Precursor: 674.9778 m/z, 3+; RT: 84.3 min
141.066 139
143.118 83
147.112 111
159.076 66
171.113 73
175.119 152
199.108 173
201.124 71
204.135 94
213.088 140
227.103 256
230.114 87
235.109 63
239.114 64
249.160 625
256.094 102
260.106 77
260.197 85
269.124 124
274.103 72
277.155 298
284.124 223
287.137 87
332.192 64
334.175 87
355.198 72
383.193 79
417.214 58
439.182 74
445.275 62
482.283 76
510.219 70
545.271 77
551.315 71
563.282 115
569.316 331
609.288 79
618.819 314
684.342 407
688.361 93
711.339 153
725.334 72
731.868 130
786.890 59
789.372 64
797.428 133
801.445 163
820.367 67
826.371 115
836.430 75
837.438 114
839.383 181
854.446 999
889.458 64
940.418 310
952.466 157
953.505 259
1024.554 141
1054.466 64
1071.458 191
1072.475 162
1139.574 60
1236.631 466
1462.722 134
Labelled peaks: 147.112 [y(1) +K] | 260.197 [y(2) +I] | 204.135 [y(3)^2+ +F] | 551.315 [y(5) +SG] | 711.339 [y(6) +C[Carbamidomethyl]] | 826.371 [y(7) +D] | 940.418 [y(8) +N] | 1071.458 [y(9) +M] | 260.106 [b(3) +GAM] | 725.334 [b(7)] | 839.383 [b(8) +N] | 952.466 [b(9) +I]
Ranking:
#1 GAMVTHQNIMNDC[Carbamidomethyl]SGFIK (99%)
PTMs: carbamidomethylation on C13 | Error: -0.3 ppm | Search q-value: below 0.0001 | Source protein: Long-chain-fatty-acid--CoA ligase 1 (Acsl1, P18163) | Measured neutral mass: 2021.912 Da | Order not shown by the fragments: G1-M3, V4-Q7, S14-G15
Probably mixed in: YLGTQPEPDAVGLDSGHIR (3+, m/z 675.67): 175.119 [y(1)] | 277.155 [b(2)] | 334.175 [b(3)] | 482.283 [y(4)] | 563.282 [b(5)] | 569.316 [y(5)] | 684.342 [y(6)] | 789.372 [b(7)] | 797.428 [y(7)] | 854.446 [y(8)] | 1024.554 [y(10)] | 1139.574 [y(11)] | 1236.631 [y(12)] | 1462.722 [y(14)]

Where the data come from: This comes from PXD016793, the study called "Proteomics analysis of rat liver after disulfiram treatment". Sample origin: Rattus norvegicus. Experimental condition: strain: Sprague-Dawley; material: liver; treatment: disulfiram; dose: 100 mg/kg body weight; medium: standard diet; time: 12 weeks. Digested with trypsin. Spectra were recorded on Q Exactive using HCD fragmentation.